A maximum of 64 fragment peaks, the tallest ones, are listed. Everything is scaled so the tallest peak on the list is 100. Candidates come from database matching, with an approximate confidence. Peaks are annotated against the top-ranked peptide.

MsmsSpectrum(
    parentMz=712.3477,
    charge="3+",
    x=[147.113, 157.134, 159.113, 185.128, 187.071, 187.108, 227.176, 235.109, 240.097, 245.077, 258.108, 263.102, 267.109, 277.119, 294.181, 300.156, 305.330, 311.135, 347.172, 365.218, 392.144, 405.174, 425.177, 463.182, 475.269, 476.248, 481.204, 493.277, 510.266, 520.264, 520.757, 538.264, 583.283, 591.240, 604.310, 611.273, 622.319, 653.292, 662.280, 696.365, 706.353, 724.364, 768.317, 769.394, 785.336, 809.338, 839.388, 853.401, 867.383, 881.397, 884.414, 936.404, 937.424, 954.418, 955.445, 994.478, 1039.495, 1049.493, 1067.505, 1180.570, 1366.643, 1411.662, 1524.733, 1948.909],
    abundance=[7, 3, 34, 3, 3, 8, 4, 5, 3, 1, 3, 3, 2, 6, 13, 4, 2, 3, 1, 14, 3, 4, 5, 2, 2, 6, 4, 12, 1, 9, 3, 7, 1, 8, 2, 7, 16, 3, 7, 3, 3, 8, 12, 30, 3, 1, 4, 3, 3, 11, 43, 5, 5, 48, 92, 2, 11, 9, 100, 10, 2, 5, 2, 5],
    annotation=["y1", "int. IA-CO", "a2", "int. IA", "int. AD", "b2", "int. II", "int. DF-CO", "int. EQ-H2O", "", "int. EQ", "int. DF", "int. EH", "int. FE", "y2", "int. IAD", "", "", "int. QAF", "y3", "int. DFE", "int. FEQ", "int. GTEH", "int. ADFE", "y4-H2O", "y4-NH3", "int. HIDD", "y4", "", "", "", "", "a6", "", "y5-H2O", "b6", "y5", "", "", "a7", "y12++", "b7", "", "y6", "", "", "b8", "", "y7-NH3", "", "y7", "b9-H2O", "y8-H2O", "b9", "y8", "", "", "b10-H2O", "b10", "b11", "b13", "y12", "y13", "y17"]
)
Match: SVGTEHIDDIIADFEQAFK
Match confidence: 0.99
Modifications: none
Elemental formula: C95H143N23O33
Monoisotopic mass: 2134.0219 Da
Precursor error: -0.3 ppm
Bond coverage: 14 of 18
From protein: O-acetylhomoserine aminocarboxypropyltransferase (BJF96_g5027, A0A2J8F474)
Protein positions: 410-428
Taxon: Verticillium dahliae
Precursor neutral mass: 2134.021 Da
Stretches of unproven order: S1-V2, G3-H6

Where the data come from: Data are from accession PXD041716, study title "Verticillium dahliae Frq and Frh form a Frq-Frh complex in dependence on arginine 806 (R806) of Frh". The sample originates from Verticillium dahliae JR2. Recorded for this sample: strain: JR2; material: mycelium; medium: simulated xylem medium; time: 2 days; extract: GFP pull-down eluate. Digested with trypsin. The experiment used Q Exactive HF as its mass spectrometer. Multiply charged fragments may be listed at their singly charged m/z, since the data were charge-deconvoluted.